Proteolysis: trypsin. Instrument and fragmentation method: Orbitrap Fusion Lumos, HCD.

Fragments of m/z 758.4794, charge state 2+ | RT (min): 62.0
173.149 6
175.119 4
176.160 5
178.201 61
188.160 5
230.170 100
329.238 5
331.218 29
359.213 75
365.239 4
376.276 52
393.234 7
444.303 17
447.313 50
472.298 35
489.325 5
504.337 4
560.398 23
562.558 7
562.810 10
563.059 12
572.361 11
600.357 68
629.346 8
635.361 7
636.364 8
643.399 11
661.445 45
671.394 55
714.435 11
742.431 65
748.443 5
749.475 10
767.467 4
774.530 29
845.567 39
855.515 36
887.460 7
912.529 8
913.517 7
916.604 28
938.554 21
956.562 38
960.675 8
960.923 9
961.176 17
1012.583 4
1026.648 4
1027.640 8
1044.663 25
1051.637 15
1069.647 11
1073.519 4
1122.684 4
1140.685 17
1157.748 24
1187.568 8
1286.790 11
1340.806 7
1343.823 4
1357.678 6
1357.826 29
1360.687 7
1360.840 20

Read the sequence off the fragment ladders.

The precursor has m/z 758.4794 and charge 2+, which gives a neutral mass of 1514.944 Da.

Stepping through the y ions from the C-terminus, beginning from water plus a proton (19.018):
y1 376.276: +357.258 = K(+229.16)
y2 447.313: +71.037 = A
y3 560.398: +113.085 = L/I
y4 661.445: +101.047 = T
y5 774.530: +113.085 = L/I
y6 845.567: +71.037 = A
y7 916.604: +71.037 = A
y8 1044.663: +128.059 = Q
y9 1157.748: +113.085 = L/I
Final y -> MH+: 358.20 = E with the terminal +229.16

The b ladder begins at 1.007 (a proton) and is read from the N-terminus:
b1 359.213: +358.206 = E with the terminal +229.16
b2 472.298: +113.085 = L/I
b3 600.357: +128.059 = Q
b4 671.394: +71.037 = A
b5 742.431: +71.037 = A
b6 855.515: +113.084 = L/I
b7 956.562: +101.047 = T
b8 1069.647: +113.085 = L/I
b9 1140.685: +71.038 = A
Difference between MH+ less water and the last b ion: 357.26 = K(+229.16)

matched_peptide = [+229.1629]-EIQAALTLAK[+229.1629]; calculated_mass = 1514.944 Da. The masses do not tell L from I, so that choice is not read from the ladders.

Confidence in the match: confident, 99%
Peak identities: {"tag ion": 230.170, "a1": 331.218, "b1": 359.213, "y1": 376.276, "a2": 444.303, "y2": 447.313, "b2": 472.298, "y3": 560.398, "a3": 572.361, "b3": 600.357, "a4": 643.399, "y4": 661.445, "b4": 671.394, "a5": 714.435, "b5": 742.431, "precursor-H2O^2": 749.475, "y5": 774.530, "y6": 845.567, "b6": 855.515, "y7": 916.604, "b7-H2O": 938.554, "b7": 956.562, "y8-H2O": 1026.648, "y8-NH3": 1027.640, "y8": 1044.663, "b8-H2O": 1051.637, "b8": 1069.647, "b9-H2O": 1122.684, "b9": 1140.685, "y9": 1157.748}
Likely interfering peptide: [+229.1629]-VNADEVGGEALGR, charge 2, m/z 758.40; its peaks: y1 175.119, b4 629.346, y9 887.460, y11 1073.519, y12 1187.568